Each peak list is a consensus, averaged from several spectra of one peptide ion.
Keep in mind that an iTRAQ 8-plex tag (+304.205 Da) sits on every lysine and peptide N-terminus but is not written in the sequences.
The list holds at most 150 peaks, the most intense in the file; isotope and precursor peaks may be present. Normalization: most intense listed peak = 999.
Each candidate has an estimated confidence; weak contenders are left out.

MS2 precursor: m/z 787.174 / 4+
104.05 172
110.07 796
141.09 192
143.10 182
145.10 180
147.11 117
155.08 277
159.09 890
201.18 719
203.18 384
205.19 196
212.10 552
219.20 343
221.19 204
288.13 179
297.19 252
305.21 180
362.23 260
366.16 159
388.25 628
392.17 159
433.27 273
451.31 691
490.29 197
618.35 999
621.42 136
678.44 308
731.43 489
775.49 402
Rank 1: GAGQIVTWVSDPMHGNTIMAPGGLK
Match confidence: 0.90
Competing matches: -
Mods: only the fixed ones | Formula: C125[13C]14H225N37[15N]2O39S2 | Matched intensity: 72%
Assignments: 451.31 -> y1, 621.42 -> y3, 678.44 -> y4, 775.49 -> y5, 388.25 -> y5^2+, 362.23 -> b1, 433.27 -> b2, 490.29 -> b3, 618.35 -> b4, 731.43 -> b5, 155.08 -> internal PG, 212.10 -> internal PGG, 288.13 -> internal TW, 366.16 -> internal PMH, 104.05 -> Imm-M, 110.07 -> Imm-H, 159.09 -> Imm-W, 305.21 -> tag ion

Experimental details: Origin (species): Arabidopsis thaliana. For these spectra the fragmentation method was HCD.